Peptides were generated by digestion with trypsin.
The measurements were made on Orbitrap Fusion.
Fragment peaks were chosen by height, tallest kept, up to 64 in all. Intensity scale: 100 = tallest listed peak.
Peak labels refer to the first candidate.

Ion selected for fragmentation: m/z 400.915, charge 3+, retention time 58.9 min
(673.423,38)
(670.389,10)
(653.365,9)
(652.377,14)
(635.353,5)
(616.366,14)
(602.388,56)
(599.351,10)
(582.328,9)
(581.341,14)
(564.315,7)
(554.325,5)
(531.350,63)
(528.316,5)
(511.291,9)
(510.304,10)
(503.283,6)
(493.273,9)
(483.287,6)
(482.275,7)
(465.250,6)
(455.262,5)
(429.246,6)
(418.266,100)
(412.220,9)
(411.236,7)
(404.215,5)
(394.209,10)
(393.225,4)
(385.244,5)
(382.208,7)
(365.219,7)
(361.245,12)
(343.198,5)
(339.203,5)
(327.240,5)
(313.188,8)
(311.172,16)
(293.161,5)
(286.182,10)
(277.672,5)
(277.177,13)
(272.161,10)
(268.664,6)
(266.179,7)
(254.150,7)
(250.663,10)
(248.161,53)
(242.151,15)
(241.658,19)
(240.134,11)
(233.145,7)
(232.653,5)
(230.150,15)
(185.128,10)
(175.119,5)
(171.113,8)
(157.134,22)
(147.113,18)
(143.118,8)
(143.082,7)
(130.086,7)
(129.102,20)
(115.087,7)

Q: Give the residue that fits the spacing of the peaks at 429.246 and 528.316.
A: The interval measures 99.070 and matches valine (V), residue mass 99.068.

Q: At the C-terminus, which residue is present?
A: K, lysine.

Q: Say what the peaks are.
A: 147.113 y1 +K; 248.161 y2 +T; 361.245 y3 +L; 418.266 y4 +G; 531.350 y5 +L; 266.179 y5²⁺; 602.388 y6 +A; 673.423 y7 +A; 429.246 b4; 528.316 b5 +V; 599.351 b6 +A; 670.389 b7 +A; 129.102 y1-H2O; 130.086 y1-NH3; 230.150 y2-H2O; 240.134 b2-NH3; 311.172 b3-NH3; 411.236 b4-H2O; 412.220 b4-NH3; 510.304 b5-H2O; 511.291 b5-NH3; 581.341 b6-H2O; 582.328 b6-NH3; 652.377 b7-H2O; 653.365 b7-NH3; 115.087 internal AA-CO; 143.082 internal AA; 143.118 internal VA-CO; 157.134 internal AL-CO; 171.113 internal VA; 185.128 internal AL; 242.151 internal VAA; 254.150 internal ATV-H2O; 272.161 internal ATV; 313.188 internal AALG; 343.198 internal ATVA; 385.244 internal LGLT

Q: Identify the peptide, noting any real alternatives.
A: QKATVAALGLTK (99%)

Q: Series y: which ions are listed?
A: y1, y2, y3, y4, y5, y6 and y7.

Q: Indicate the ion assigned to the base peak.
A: m/z 418.266: y4, the last 4 residues (GLTK), charge 1+.